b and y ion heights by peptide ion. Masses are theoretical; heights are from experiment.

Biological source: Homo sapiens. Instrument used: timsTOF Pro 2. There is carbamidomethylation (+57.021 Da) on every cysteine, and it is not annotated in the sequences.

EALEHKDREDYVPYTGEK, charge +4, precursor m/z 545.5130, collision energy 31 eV
333.177 (53%) y3
434.225 (67%) y4
536.253 (12%) y9^2
554.773 (58%) b9^2
597.288 (100%) y5
612.286 (23%) b10^2
693.818 (23%) b11^2
694.341 (64%) y6
743.352 (35%) b12^2

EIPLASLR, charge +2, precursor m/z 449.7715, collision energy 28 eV
375.235 (18%) y3
446.272 (40%) y4
559.356 (29%) y5
656.409 (100%) y6
769.493 (23%) y7

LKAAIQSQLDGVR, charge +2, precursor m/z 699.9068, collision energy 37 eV
242.186 (62%) b2
313.223 (57%) b3
331.209 (84%) y3
384.261 (70%) b4
446.236 (16%) y4
497.345 (75%) b5
559.320 (32%) y5
625.403 (54%) b6
687.378 (100%) y6
774.410 (73%) y7
840.494 (75%) b8
902.469 (100%) y8
953.578 (78%) b9
1015.553 (16%) y9
1086.590 (17%) y10
1157.627 (78%) y11

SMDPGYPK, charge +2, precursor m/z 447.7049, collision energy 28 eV
219.080 (60%) b2
244.166 (23%) y2
407.229 (31%) y3
464.250 (34%) y4
561.303 (100%) y5
676.330 (20%) y6

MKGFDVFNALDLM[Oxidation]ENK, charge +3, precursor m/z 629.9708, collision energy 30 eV
260.143 (100%) b2
261.156 (47%) y2
390.198 (11%) y3
439.718 (30%) y7^2
579.260 (38%) b5
650.318 (45%) y5
678.328 (19%) b6
765.345 (38%) y6
814.885 (10%) y14^2
825.396 (59%) b7
878.429 (10%) y7
1010.476 (21%) b9